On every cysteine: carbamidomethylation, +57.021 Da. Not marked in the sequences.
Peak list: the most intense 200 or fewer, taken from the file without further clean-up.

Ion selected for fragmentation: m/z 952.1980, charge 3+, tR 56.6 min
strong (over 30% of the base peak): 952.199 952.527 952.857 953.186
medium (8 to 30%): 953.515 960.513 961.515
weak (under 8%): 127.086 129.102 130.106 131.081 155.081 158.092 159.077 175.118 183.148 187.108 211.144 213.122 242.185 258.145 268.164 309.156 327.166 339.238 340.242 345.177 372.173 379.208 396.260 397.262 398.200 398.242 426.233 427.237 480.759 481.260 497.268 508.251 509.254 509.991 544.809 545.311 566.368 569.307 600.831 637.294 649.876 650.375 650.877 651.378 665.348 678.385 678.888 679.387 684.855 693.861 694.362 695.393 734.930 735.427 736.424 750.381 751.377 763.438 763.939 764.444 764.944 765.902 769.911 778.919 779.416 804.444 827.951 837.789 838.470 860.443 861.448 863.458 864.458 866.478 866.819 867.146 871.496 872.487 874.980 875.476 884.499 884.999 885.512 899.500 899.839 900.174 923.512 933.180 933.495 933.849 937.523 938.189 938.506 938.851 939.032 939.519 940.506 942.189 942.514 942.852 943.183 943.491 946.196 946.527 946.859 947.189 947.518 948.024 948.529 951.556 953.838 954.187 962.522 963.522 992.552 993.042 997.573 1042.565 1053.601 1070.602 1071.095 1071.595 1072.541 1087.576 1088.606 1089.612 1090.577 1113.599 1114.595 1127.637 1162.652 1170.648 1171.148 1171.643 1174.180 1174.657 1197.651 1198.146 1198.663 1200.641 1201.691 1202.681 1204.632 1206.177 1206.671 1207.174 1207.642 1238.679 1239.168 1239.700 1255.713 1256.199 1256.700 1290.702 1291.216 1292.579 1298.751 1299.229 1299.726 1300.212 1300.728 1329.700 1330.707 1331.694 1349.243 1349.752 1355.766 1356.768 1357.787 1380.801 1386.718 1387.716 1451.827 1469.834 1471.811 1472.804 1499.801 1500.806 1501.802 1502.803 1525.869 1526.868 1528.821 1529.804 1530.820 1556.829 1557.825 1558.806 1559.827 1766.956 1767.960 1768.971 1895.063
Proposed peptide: SAVSVASLRSELEGLGPLKPILEEFGR
Reliability: 0.99
Modifications: none | Molecular formula: C127H212N34O40 | Calculated mass: 2853.5600 Da | Matched intensity: 32% | Protein match: Testis-specific serine kinase substrate (TSKS, Q9UJT2) | Location: 400-426 | Protein's organism: Homo sapiens | Measured neutral mass: 2853.572 Da | Residues whose order the peaks leave open: S1-A2, S7-L8, S10-E11, F25-G26
Identified fragments: 127.086 internal GP-CO; 131.081 a(2)+; 155.081 internal GP; 158.092 y(1)-NH3+; 159.077 b(2)+; 175.118 y(1)+; 183.148 internal PL-CO; 187.108 internal VS; 211.144 internal PL; 242.185 internal LK; 258.145 b(3)+; 268.164 internal LGP; 327.166 b(4)-H2O+; 339.238 internal PLK; 340.242 internal PLK 13C; 345.177 b(4)+; 372.173 internal ELE; 379.208 y(3)+; 396.260 internal GPLK; 397.262 internal GPLK 13C; 426.233 b(5)-H2O+; 427.237 b(5)-H2O+ 13C; 480.759 y(8)++; 481.260 y(8)++ 13C; 497.268 b(6)-H2O+; 508.251 y(4)+; 509.254 y(4)+ 13C; 544.809 y(9)++; 545.311 y(9)++ 13C; 600.831 b(12)++; 637.294 y(5)+; 649.876 y(11)++; 650.375 y(11)++ 13C; 650.877 y(11)++ 13C2; 651.378 y(11)++ 13C3; 665.348 b(13)++; 678.385 y(12)++; 678.888 y(12)++ 13C; 679.387 y(12)++ 13C2; 684.855 b(14)-H2O++; 693.861 b(14)++; 694.362 b(14)++ 13C; 734.930 y(13)++; 750.381 y(6)+; 763.438 y(14)++; 763.939 y(14)++ 13C; 764.444 y(14)++ 13C2; 764.944 y(14)++ 13C3; 769.911 b(16)-H2O++; 778.919 b(16)++; 779.416 b(16)++ 13C; 827.951 y(15)++; 863.458 y(7)+; 864.458 y(7)+ 13C; 866.478 y(24)+++; 871.496 b(9)+; 874.980 b(18)-H2O++; 875.476 b(18)-NH3++; 884.499 y(16)++; 884.999 y(16)++ 13C; 899.500 y(25)+++; 899.839 y(25)+++ 13C; 900.174 y(25)+++ 13C2; 939.032 b(19)-H2O++; 940.506 b(10)-H2O+; 942.514 y(8)-H2O+; 943.491 y(8)-NH3+; 946.196 precursor-H2O+++; 946.527 precursor-H2O+++ 13C; 946.859 precursor-H2O+++ 13C2; 947.189 precursor-H2O+++ 13C3; 960.513 y(8)+; 961.515 y(8)+ 13C; 962.522 y(8)+ 13C2; 963.522 y(8)+ 13C3; 992.552 y(18)++; 1070.602 y(19)++; 1071.095 y(19)++ 13C; 1071.595 y(19)++ 13C2; 1087.576 b(11)+; 1088.606 y(9)+; 1089.612 y(9)+ 13C; 1170.648 y(21)++; 1171.148 y(21)++ 13C; 1171.643 y(21)++ 13C2; 1174.180 b(23)++; 1197.651 y(22)-NH3++; 1198.146 y(22)-NH3++ 13C; 1200.641 b(12)+; 1201.691 y(10)+; 1206.177 y(22)++; 1206.671 y(22)++ 13C; 1207.174 y(22)++ 13C2; 1238.679 b(24)++; 1255.713 y(23)++; 1290.702 y(24)-NH3++; 1298.751 y(11)+; 1299.229 y(24)++; 1299.726 y(24)++ 13C; 1329.700 b(13)+; 1330.707 b(13)+ 13C; 1355.766 y(12)+; 1356.768 y(12)+ 13C; 1386.718 b(14)+; 1387.716 b(14)+ 13C; 1451.827 y(13)-NH3+; 1471.811 a(15)+; 1472.804 a(15)+ 13C; 1499.801 b(15)+; 1500.806 b(15)+ 13C; 1501.802 b(15)+ 13C2; 1502.803 b(15)+ 13C3; 1525.869 y(14)+; 1526.868 y(14)+ 13C; 1528.821 a(16)+; 1556.829 b(16)+; 1557.825 b(16)+ 13C; 1766.956 b(18)+; 1767.960 b(18)+ 13C; 1768.971 b(18)+ 13C2; 1895.063 b(19)+

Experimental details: Derived from Homo sapiens. The sample was digested using trypsin. MS/MS fragmentation: HCD.